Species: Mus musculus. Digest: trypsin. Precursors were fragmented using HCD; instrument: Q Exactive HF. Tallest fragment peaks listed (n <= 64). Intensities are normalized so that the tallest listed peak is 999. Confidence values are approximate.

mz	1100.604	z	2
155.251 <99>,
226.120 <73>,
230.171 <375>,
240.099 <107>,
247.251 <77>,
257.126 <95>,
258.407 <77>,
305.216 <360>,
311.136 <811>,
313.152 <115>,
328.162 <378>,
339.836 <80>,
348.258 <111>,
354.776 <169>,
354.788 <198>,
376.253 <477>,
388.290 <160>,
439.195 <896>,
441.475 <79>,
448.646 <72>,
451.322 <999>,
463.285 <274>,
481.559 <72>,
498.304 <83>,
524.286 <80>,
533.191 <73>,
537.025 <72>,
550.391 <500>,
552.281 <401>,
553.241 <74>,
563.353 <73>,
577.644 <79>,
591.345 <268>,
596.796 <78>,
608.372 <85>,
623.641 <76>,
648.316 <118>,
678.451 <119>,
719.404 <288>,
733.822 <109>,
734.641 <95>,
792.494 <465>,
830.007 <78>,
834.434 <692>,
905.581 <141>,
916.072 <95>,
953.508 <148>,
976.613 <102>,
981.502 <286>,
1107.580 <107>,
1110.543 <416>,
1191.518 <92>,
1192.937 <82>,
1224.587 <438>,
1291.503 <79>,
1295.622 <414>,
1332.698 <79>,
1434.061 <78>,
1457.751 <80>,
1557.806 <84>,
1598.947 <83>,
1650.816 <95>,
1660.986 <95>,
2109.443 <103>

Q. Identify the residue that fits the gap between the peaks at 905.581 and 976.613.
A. The spacing comes out at 71.032. That corresponds to alanine (A), residue mass 71.037.

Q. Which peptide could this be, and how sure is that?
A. [TMTpro]-ASQQDFENALNQVK[TMTpro]
Reliability: 0.99

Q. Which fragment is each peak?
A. 451.32 (y(1)), 834.43 (b(5)), 550.39 (y(2)), 376.25 (b(1)), 792.49 (y(4)), 1224.59 (b(8)), 1110.54 (b(7)), 1295.62 (b(9)), 305.22 (tag ion), 719.40 (b(4)), 981.50 (b(6)), 463.29 (b(2)), 591.35 (b(3)), 953.51 (a(6)), 905.58 (y(5)), 678.45 (y(3)), 348.26 (a(1)), 976.61 (y(6)), 257.13 (internal QQ), 1650.82 (b(12)), 563.35 (a(3))

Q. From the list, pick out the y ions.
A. y1, y2, y3, y4, y5 and y6.

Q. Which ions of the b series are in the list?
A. b1, b2, b3, b4, b5, b6, b7, b8, b9 and b12.